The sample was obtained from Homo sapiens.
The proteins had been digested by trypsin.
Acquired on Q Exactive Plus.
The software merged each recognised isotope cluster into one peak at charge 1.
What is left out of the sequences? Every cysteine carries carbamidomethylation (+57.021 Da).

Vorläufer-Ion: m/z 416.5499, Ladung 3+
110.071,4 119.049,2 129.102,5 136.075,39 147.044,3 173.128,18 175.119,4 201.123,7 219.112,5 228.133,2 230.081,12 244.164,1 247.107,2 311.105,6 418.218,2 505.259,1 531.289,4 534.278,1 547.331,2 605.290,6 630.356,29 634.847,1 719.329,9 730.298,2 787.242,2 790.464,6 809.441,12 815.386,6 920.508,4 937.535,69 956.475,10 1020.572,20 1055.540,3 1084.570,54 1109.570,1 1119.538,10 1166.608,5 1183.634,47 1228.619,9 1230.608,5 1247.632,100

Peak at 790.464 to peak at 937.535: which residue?
The match is phenylalanine (F): gap 147.071, residue mass 147.068.

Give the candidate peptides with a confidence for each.
#1 YM[Oxidation]FSRPFRK (99%)

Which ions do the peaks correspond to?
[(129.10, "y1-H2O"), (136.08, "imm(Y)"), (247.11, "b2-CH4SO"), (311.11, "b2"), (534.28, "y8-NH3²⁺"), (547.33, "y4"), (790.46, "y6"), (920.51, "y7-NH3"), (937.54, "y7"), (1020.57, "y8-CH4SO"), (1084.57, "y8"), (1247.63, "p")]